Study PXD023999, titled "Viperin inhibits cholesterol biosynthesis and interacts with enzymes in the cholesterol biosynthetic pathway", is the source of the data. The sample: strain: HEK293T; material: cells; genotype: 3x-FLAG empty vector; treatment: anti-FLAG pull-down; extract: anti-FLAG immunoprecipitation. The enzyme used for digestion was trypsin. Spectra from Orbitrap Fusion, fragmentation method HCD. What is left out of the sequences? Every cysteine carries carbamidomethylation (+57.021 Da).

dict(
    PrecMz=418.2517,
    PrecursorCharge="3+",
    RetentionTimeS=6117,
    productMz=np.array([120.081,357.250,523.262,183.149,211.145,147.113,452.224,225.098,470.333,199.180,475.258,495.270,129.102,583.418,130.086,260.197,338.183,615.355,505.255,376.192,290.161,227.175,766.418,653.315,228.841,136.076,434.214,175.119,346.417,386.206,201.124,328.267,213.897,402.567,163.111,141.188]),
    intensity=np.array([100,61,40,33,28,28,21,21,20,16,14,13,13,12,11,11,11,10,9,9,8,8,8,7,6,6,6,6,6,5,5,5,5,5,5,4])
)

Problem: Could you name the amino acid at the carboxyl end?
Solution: Lysine, K.

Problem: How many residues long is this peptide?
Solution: Residues: 11.

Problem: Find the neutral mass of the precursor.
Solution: 1251.733 Da, calculated as (m/z − 1.00728) × 3.

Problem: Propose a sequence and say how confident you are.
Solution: HSLNAFLLPIK (very strong, 99%)

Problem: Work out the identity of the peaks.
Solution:
imm(F): 120.081
y1-H2O: 129.102
y1-NH3: 130.086
y1: 147.113
int LP-CO: 183.149
int LL-CO: 199.180
int SL: 201.124
int LP: 211.145
b2: 225.098
int LL: 227.175
y2: 260.197
b3: 338.183
y3: 357.250
int SLNA: 386.206
b4-H2O: 434.214
b4: 452.224
y4: 470.333
a5: 495.270
b5-H2O: 505.255
b5: 523.262
y5: 583.418

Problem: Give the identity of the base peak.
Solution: The identity of the m/z 120.081 peak is imm(F): the immonium ion of phenylalanine.